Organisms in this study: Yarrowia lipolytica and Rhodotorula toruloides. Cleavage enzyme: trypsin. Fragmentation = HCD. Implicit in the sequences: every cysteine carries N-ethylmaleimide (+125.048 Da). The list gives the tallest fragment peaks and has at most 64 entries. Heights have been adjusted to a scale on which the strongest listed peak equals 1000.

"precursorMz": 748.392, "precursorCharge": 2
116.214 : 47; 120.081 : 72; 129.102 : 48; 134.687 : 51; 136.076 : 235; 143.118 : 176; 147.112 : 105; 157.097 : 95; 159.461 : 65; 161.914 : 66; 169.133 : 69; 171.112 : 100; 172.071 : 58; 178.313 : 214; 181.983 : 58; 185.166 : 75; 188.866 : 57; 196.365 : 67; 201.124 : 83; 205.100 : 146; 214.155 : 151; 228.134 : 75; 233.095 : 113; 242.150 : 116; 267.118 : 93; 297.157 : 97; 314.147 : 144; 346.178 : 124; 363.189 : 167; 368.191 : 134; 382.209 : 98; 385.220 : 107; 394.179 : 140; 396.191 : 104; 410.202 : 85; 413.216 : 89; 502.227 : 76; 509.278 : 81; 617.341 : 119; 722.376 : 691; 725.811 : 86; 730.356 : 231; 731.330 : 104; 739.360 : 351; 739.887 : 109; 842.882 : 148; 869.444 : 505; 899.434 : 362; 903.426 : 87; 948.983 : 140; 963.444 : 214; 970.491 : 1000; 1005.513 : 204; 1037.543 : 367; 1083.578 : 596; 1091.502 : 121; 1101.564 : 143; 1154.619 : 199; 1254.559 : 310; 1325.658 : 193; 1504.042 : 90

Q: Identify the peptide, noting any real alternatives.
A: VAGNALTFPYVSEK - 99%

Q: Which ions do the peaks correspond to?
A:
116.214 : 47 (?); 120.081 : 72 (Imm-F); 129.102 : 48 (y1-H2O+); 134.687 : 51 (?); 136.076 : 235 (Imm-Y); 143.118 : 176 (a2+); 147.112 : 105 (y1+); 157.097 : 95 (?); 159.461 : 65 (?); 161.914 : 66 (?); 169.133 : 69 (?); 171.112 : 100 (b2+); 172.071 : 58 (internal GN); 178.313 : 214 (?); 181.983 : 58 (?); 185.166 : 75 (?); 188.866 : 57 (?); 196.365 : 67 (?); 201.124 : 83 (?); 205.100 : 146 (?); 214.155 : 151 (?); 228.134 : 75 (b3+); 233.095 : 113 (?); 242.150 : 116 (?); 267.118 : 93 (?); 297.157 : 97 (?); 314.147 : 144 (internal AGNA); 346.178 : 124 (internal TFP); 363.189 : 167 (y3+); 368.191 : 134 (?); 382.209 : 98 (?); 385.220 : 107 (a5+); 394.179 : 140 (?); 396.191 : 104 (b5-NH3+); 410.202 : 85 (?); 413.216 : 89 (b5+); 502.227 : 76 (?); 509.278 : 81 (b6-NH3+); 617.341 : 119 (?); 722.376 : 691 (y6+); 725.811 : 86 (?); 730.356 : 231 (?); 731.330 : 104 (?); 739.360 : 351 (?); 739.887 : 109 (parent-NH3++); 842.882 : 148 (?); 869.444 : 505 (y7+); 899.434 : 362 (?); 903.426 : 87 (?); 948.983 : 140 (?); 963.444 : 214 (?); 970.491 : 1000 (y8+); 1005.513 : 204 (?); 1037.543 : 367 (?); 1083.578 : 596 (y9+); 1091.502 : 121 (?); 1101.564 : 143 (?); 1154.619 : 199 (y10+); 1254.559 : 310 (?); 1325.658 : 193 (?); 1504.042 : 90 (?)

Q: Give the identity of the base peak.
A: The peak at m/z 970.491 comes from y8+, that is, the last 8 residues (TFPYVSEK), charge 1+.

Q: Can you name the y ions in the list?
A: y1, y3, y6, y7, y8, y9 and y10.